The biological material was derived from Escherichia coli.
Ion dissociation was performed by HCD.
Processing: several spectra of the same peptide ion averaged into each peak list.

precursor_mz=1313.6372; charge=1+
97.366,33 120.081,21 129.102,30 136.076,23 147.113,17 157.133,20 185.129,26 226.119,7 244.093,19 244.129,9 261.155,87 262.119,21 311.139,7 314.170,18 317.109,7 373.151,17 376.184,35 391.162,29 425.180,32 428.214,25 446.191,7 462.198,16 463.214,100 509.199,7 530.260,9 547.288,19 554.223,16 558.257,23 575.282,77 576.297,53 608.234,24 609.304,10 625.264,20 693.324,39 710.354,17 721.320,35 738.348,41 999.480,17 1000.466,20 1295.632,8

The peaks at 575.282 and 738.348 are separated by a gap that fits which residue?
The separation is 163.066, consistent with tyrosine (Y) at residue mass 163.063.

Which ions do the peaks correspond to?
y1 +K = 147.11; y2 +N = 261.16; y3 +N(+0.98) = 376.18; y4 +S = 463.21; y5 +I = 576.30; y8 +NFY = 1000.47; b2 +AI = 185.13; b3 +E = 314.17; b4 +N = 428.21; b5 +F = 575.28; b6 +Y = 738.35; y1-18 = 129.10; b5-17 = 558.26; b6-17 = 721.32; a2 = 157.13; a5 = 547.29; a6 = 710.35; precursor-18 = 1295.63; EN internal = 244.09; NF internal = 262.12; FY internal = 311.14; SN(+0.98)N internal = 317.11; ENF-18 internal = 373.15; ENF internal = 391.16; NFY internal = 425.18; ENFY internal = 554.22; imm F = 120.08; imm Y = 136.08

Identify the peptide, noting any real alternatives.
AIENFYISN(+0.98)NK
Chance of being right: 85%
Alternative assignments: AIENFYISNN(+0.98)K (prob. 10%)

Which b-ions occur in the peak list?
b2, b3, b4, b5 and b6.